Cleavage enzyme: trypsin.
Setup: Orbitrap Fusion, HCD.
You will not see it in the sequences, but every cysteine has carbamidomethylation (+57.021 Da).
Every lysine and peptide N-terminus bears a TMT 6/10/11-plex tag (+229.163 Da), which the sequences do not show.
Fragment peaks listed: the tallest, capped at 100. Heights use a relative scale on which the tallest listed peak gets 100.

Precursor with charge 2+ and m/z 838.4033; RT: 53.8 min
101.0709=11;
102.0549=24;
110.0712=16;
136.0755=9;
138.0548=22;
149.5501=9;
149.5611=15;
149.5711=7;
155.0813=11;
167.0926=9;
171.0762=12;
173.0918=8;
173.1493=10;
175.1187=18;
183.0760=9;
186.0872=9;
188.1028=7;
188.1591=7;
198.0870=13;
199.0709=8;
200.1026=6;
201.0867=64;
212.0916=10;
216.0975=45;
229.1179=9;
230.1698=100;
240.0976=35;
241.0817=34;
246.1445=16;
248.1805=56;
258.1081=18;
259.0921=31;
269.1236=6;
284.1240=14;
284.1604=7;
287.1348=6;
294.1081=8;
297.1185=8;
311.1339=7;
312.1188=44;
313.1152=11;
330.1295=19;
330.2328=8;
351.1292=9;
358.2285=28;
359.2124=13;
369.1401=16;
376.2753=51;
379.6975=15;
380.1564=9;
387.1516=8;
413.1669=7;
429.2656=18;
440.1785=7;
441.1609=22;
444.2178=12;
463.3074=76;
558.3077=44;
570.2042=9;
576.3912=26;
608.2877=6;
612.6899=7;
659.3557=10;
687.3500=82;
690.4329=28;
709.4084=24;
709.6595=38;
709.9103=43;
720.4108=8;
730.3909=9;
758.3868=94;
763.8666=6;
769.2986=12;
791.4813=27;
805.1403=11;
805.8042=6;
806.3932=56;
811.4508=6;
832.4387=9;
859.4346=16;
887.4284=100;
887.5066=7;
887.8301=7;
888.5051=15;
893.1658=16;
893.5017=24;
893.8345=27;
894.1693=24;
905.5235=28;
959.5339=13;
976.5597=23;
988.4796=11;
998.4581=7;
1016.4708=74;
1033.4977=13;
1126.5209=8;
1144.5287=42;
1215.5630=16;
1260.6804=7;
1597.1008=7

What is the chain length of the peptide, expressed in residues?
The peptide is 13 residues long.

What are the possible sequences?
QAEEAEEQANTNL - 99%

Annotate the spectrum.
887.4284 (b6); 230.1698 (whole tag); 758.3868 (b5); 687.3500 (b4); 1016.4708 (b7); 558.3077 (b3); 312.1188 (int(AEE-H2O)); 1144.5287 (b8); 358.2285 (b1); 102.0549 (E immonium); 330.1295 (int(AEE)); 429.2656 (b2); 1215.5630 (b9); 859.4346 (a6); 369.1401 (int(EEQ-H2O)); 246.1445 (y2); 101.0709 (Q immonium); 988.4796 (a7); 659.3557 (a4); 229.1179 (y2-NH3); 730.3909 (a5); 387.1516 (int(EEQ)); 330.2328 (a1); 1126.5209 (b8-H2O); 998.4581 (b7-H2O); 287.1348 (int(ANT)); 269.1236 (int(ANT-H2O))

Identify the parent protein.
Myosin-7 (MYH7, P79293), residues 1881 to 1893 (not unique: other genes encoding it, 21).

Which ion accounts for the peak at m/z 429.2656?
Assignment for m/z 429.2656: b2, i.e. the first 2 residues (QA), charge 1+.